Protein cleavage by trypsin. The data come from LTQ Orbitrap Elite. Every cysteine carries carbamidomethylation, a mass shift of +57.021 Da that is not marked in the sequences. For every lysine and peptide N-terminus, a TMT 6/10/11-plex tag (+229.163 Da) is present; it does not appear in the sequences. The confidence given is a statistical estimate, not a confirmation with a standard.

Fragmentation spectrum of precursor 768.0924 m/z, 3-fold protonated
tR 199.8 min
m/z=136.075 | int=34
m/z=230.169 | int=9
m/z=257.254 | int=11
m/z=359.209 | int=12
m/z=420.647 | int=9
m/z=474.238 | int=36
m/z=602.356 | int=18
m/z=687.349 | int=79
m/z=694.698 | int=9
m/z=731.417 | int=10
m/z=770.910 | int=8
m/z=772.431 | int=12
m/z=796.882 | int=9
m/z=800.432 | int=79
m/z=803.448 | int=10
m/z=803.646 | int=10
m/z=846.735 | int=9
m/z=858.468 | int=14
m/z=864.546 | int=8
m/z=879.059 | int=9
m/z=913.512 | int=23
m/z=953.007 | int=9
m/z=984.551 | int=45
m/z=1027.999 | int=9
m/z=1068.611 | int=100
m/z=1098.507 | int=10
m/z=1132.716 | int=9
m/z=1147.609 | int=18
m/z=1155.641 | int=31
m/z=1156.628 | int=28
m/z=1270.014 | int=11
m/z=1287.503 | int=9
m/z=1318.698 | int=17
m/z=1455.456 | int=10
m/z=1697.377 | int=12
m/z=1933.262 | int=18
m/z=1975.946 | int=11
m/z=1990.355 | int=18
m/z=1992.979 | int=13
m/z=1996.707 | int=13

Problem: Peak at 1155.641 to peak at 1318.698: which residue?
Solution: The step is 163.057; tyrosine (Y) has residue mass 163.063 and matches it.

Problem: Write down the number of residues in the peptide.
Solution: Number of residues: 20.

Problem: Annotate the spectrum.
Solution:
602.36 → y6
858.47 → y8 +QQ
1068.61 → y10 +PL
1155.64 → y11 +S
1318.70 → y12 +Y
359.21 → b1 +E
474.24 → b2 +N[+0.9840]
687.35 → b5 +GVG
800.43 → b6 +I
913.51 → b7 +L
984.55 → b8 +A
1147.61 → b9 +Y
772.43 → a6
136.08 → Imm-Y
230.17 → cleaved tag

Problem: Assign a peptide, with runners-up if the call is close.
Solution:
1. EN[+0.9840]GVGILAYSPLQQGLLSGR [very high]

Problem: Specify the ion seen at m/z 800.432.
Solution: m/z 800.432 = b6; the first 6 residues (ENGVGI), charge 1+.

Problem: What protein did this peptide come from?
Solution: NADP-dependent oxidoreductase domain-containing protein (MGAL_10B014845, A0A8B6GIM7), residues 20 to 39.

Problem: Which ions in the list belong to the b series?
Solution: b1, b2, b5, b6, b7, b8 and b9.

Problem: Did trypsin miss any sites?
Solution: The peptide contains none.